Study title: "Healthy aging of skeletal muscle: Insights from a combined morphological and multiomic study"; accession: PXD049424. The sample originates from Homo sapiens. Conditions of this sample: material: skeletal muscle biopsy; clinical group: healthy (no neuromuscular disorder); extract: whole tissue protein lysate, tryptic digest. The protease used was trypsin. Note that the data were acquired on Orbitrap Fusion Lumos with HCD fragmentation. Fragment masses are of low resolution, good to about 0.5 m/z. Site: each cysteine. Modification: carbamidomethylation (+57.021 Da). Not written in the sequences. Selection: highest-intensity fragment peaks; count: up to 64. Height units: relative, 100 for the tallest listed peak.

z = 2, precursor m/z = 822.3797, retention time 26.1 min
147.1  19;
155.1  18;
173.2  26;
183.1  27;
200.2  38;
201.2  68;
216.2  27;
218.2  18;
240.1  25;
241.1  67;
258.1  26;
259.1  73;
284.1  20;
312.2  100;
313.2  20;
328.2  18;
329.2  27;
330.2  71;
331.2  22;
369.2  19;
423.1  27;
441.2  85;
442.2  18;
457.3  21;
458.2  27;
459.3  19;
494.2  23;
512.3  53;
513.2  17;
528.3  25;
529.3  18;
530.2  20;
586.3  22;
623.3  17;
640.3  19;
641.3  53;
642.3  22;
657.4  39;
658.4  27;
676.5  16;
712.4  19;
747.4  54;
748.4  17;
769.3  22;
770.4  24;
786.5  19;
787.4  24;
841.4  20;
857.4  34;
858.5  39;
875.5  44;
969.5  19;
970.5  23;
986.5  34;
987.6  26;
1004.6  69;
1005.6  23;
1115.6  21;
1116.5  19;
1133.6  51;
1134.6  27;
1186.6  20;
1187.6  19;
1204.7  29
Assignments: none
Leading candidate: unknown